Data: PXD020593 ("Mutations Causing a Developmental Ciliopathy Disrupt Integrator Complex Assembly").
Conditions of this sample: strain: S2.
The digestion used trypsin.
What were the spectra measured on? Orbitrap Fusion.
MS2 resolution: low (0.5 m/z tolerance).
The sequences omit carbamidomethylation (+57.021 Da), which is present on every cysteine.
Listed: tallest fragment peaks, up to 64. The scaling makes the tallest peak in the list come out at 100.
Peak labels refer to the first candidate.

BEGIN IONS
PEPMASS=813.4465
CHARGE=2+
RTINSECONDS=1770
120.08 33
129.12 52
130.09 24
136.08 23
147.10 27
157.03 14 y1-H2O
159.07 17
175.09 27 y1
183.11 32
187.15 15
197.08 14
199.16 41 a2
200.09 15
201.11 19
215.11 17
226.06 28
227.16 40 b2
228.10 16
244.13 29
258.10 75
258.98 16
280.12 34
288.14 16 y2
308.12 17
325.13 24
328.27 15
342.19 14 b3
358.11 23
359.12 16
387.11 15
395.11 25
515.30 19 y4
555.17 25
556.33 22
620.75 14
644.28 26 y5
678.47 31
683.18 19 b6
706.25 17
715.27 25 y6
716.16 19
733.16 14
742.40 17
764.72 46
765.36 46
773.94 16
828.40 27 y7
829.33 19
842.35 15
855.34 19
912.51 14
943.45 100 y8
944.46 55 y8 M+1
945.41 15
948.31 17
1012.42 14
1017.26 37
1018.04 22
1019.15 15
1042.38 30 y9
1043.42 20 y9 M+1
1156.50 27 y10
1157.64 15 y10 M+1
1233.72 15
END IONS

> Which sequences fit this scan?
LLDQNVDLAENLIR - confident, 99%